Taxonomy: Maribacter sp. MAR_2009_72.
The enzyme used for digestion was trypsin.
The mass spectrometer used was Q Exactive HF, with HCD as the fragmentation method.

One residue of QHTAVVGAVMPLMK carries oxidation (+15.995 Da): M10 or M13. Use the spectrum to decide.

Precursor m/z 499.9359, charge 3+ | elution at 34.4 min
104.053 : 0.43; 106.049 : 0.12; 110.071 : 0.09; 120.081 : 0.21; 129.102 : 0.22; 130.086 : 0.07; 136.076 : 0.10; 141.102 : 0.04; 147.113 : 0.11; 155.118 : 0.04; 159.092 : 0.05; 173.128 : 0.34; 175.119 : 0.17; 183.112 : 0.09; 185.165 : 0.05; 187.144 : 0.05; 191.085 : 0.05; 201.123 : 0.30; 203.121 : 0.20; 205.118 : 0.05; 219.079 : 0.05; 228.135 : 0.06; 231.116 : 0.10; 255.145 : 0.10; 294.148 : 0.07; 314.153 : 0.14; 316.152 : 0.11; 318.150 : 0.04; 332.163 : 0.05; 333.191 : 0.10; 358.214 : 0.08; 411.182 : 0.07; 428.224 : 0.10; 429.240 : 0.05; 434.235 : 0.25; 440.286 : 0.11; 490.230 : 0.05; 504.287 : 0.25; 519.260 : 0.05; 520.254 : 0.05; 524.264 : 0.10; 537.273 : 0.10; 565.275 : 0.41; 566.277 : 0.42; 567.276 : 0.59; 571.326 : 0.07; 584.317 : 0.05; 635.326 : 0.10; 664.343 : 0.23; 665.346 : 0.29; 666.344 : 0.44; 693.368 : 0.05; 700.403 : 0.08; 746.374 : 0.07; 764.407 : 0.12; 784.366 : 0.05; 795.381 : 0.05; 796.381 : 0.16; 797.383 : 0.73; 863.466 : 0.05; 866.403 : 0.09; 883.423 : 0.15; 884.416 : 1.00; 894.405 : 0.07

M13 carries the modification: QHTAVVGAVMPLM[+15.9949]K. Modification at M13 explains y2 at 294.148 and y4 at 504.287; modification at M10 does not.

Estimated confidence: near certain
Fragment annotation: 147.113 = y1, 294.148 = y2, 504.287 = y4, 635.326 = y5, 537.273 = b5, 693.368 = b7, 764.407 = b8, 863.466 = b9, 129.102 = y1-H2O, 130.086 = y1-NH3, 440.286 = y4-CH4SO, 571.326 = y5-CH4SO, 520.254 = b5-NH3, 104.053 = immonium M, 110.071 = immonium H